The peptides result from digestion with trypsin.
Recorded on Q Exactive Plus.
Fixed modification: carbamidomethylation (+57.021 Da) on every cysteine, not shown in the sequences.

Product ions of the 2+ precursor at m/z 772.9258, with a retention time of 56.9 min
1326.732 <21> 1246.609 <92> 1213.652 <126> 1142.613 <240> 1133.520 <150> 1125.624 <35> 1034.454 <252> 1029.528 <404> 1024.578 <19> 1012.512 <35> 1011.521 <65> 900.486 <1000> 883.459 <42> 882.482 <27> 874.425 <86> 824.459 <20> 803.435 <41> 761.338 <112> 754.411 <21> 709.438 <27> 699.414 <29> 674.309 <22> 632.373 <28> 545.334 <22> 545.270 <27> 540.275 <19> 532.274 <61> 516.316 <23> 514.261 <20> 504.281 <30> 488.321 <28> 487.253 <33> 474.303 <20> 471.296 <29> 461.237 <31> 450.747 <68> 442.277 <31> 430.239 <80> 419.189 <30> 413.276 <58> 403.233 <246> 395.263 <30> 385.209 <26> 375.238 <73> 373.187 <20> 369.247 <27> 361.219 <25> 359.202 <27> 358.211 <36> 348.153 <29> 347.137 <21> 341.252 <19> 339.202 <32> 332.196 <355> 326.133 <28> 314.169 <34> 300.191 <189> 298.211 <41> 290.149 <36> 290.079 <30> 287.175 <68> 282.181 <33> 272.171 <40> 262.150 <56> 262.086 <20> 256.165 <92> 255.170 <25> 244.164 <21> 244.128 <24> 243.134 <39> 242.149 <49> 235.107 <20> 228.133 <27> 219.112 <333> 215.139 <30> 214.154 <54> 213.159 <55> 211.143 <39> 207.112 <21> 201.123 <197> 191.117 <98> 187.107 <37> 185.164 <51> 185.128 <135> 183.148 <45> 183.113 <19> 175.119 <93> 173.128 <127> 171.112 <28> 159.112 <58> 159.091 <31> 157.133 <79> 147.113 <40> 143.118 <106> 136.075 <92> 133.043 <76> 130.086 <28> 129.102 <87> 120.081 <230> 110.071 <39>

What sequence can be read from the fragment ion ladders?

Given a precursor m/z of 772.9258 and a charge of 2+, the neutral mass equals 1543.837 Da.

y series from the C-terminal end, starting value H2O + H+ (19.018):
y1 175.119: +156.101 = R
y2 262.150: +87.031 = S
y3 361.219: +99.069 = V
y4 474.303: +113.084 = L/I
y5 545.334: +71.031 = A
y6 632.373: +87.039 = S
y8 803.435: +171.062 = perhaps G + N (order unknown)
y9 900.486: +97.051 = P
y10 1029.528: +129.042 = E
y11 1142.613: +113.085 = L/I
y12 1213.652: +71.039 = A
y13 1326.732: +113.080 = L/I
MH+ minus the last y ion: 218.11 = perhaps A + F (order unknown)

b ions: N-terminus first, starting mass one proton (1.007):
b2 219.112: +218.105 = perhaps A + F (order unknown)
b3 332.196: +113.084 = L/I
b4 403.233: +71.037 = A
b5 516.316: +113.083 = L/I

These steps get as far as [218.105]LALEP[171.062]SALVSR, leaving the gaps open. Read L as L or I.

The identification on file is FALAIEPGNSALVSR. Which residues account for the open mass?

- FA: calculated 218.106, observed 218.105
- GN: calculated 171.064, observed 171.062
The whole peptide comes to 1543.836 Da, against 1543.837 measured.

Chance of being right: 99%
Annotation: immonium F (120.081) | internal AL-CO (157.133) | internal VS-CO (159.112) | y1 (175.119) | internal AL (185.128) | internal LV-CO (185.164) | internal VS (187.107) | a2 (191.117) | internal LV (213.159) | internal IE-CO (215.139) | b2 (219.112) | internal IE (243.134) | internal ALA (256.165) | y2 (262.150) | internal LVS-H2O (282.181) | internal LAI (298.211) | internal LVS (300.191) | internal AIE (314.169) | b3 (332.196) | y3 (361.219) | internal ALAI (369.247) | a4 (375.238) | b4 (403.233) | y9++ (450.747) | y4 (474.303) | a5 (488.321) | b5 (516.316) | internal PGNSAL (540.275) | y5 (545.334) | y6 (632.373) | y8 (803.435) | y9-H2O (882.482) | y9-NH3 (883.459) | y9 (900.486) | y10-H2O (1011.521) | y10-NH3 (1012.512) | y10 (1029.528) | y11 (1142.613) | y12 (1213.652) | y13 (1326.732)